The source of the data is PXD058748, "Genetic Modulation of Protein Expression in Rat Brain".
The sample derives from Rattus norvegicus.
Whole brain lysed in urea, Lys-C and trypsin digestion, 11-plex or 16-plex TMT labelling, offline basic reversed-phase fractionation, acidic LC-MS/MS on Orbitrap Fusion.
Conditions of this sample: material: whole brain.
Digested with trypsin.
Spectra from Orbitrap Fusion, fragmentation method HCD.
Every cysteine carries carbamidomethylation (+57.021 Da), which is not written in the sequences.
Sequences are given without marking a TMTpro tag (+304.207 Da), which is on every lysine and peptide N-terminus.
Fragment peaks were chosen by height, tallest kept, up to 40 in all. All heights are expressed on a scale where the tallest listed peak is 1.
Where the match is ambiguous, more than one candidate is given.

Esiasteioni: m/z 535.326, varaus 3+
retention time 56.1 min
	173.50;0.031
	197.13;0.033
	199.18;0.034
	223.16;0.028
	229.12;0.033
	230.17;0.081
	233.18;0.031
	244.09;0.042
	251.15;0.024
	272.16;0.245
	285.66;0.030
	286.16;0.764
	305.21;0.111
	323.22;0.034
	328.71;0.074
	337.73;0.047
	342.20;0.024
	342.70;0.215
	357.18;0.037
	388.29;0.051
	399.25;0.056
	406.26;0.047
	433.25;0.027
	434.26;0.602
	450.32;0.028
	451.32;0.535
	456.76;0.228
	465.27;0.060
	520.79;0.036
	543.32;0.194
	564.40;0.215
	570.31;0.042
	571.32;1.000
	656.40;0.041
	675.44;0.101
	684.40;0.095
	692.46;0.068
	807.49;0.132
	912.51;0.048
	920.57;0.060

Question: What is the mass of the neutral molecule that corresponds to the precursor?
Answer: 1602.956 Da = 3 × (m/z − 1.00728).

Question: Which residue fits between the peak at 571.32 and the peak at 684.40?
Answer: Peak-to-peak difference 113.08; matches leucine or isoleucine (L/I), residue mass 113.08.

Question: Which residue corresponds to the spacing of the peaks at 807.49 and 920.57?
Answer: The distance between the peaks is 113.08, which fits the residue mass of leucine or isoleucine (L/I), 113.08.

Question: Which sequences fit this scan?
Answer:
* EHILDQLK [high, 99%]

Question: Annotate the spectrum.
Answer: 223.16 (int(HI-CO)) | 229.12 (int(LD)) | 244.09 (int(DQ)) | 251.15 (int(HI)) | 286.16 (b2^2) | 305.21 (whole tag) | 342.20 (int(ILD)) | 342.70 (b3^2) | 357.18 (int(LDQ)) | 399.25 (b4^2) | 406.26 (a1) | 434.26 (b1) | 451.32 (y1) | 456.76 (b5^2) | 520.79 (b6^2) | 543.32 (a2) | 564.40 (y2) | 571.32 (b2) | 656.40 (a3) | 675.44 (y3-NH3) | 684.40 (b3) | 692.46 (y3) | 807.49 (y4) | 912.51 (b5) | 920.57 (y5)

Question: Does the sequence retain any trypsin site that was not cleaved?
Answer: No.

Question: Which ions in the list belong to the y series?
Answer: y1, y2, y3, y4 and y5.

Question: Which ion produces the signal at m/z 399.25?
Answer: The peak at m/z 399.25 belongs to b4^2, i.e. the first 4 residues (EHIL), charge 2+.